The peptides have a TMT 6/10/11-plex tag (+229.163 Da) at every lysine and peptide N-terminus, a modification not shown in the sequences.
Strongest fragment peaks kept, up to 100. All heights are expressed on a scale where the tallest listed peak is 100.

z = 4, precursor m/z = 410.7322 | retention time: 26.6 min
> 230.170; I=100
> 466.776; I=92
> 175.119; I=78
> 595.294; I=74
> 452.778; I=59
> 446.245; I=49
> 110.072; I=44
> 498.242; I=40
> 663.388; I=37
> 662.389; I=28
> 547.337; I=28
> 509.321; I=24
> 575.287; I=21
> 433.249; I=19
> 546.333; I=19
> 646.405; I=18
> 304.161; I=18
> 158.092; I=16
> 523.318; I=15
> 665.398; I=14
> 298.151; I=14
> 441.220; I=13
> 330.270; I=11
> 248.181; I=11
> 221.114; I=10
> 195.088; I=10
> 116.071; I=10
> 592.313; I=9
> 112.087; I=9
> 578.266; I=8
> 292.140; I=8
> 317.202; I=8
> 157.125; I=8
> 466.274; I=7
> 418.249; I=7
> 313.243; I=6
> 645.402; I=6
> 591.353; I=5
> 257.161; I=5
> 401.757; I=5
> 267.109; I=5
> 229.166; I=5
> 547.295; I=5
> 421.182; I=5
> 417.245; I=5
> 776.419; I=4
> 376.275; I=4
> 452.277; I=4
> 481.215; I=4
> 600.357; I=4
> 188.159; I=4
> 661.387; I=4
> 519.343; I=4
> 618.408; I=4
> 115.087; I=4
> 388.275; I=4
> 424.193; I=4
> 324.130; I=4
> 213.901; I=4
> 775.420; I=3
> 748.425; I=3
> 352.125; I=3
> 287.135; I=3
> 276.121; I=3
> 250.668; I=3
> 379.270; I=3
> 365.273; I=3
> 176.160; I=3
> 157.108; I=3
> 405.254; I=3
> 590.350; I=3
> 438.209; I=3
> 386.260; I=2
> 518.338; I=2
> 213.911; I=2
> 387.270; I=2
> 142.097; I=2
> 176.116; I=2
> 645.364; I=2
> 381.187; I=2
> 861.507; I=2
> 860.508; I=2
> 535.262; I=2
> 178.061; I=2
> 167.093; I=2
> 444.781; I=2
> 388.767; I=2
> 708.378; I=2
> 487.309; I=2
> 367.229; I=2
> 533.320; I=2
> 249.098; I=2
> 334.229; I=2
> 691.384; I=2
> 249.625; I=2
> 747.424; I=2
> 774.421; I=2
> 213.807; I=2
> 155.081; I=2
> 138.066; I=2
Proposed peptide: SEEKLPGHER, 99%
Mass error: -6.0 ppm; Share of listed intensity explained: 60%; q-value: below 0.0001; Protein: Ankyrin-1 (ANK1, A0A3Q2H0W2); Taxon: Equus caballus; Neutral mass: 1638.900 Da; Order taken from the database: none
Labelled peaks: 175.12 (y1), 304.16 (y2), 441.22 (y3), 221.11 (y3²⁺), 498.24 (y4), 249.63 (y4²⁺), 595.29 (y5), 298.15 (y5²⁺), 708.38 (y6), 533.32 (y7²⁺), 317.20 (b1), 446.25 (b2), 575.29 (b3), 466.78 (b4²⁺), 523.32 (b5²⁺), 600.36 (b7²⁺), 157.11 (y1-H2O), 158.09 (y1-NH3), 287.14 (y2-NH3), 424.19 (y3-NH3), 481.22 (y4-NH3), 578.27 (y5-NH3), 591.35 (b7-H2O²⁺), 418.25 (a2), 547.30 (a3), 155.08 (internal PG), 167.09 (internal GH-CO), 195.09 (internal GH), 249.10 (internal HE-H2O), 267.11 (internal HE), 292.14 (internal PGH), 324.13 (internal GHE), 421.18 (internal PGHE), 487.31 (internal EK), 110.07 (H immonium), 112.09 (R-NH3 immonium), 230.17 (cleaved tag)

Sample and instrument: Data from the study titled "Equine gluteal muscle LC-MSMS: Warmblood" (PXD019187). The sample was prepared from Equus caballus. The study asks which molecular changes drive myofibrillar myopathy (MFM) in Warmblood horses. Gluteus medius biopsies from 5 MFM and 4 control Warmblood horses were profiled by TMT10 quantitative proteomics alongside a separate mRNA-seq dataset. Conditions of this sample: strain: Warmblood; material: gluteus medius muscle; mixed groups: myofibrillar myopathy and control horses in one TMT10 set; extract: RIPA buffer protein extract, tryptic peptides. Cleavage enzyme: trypsin. Recorded on Q Exactive HF.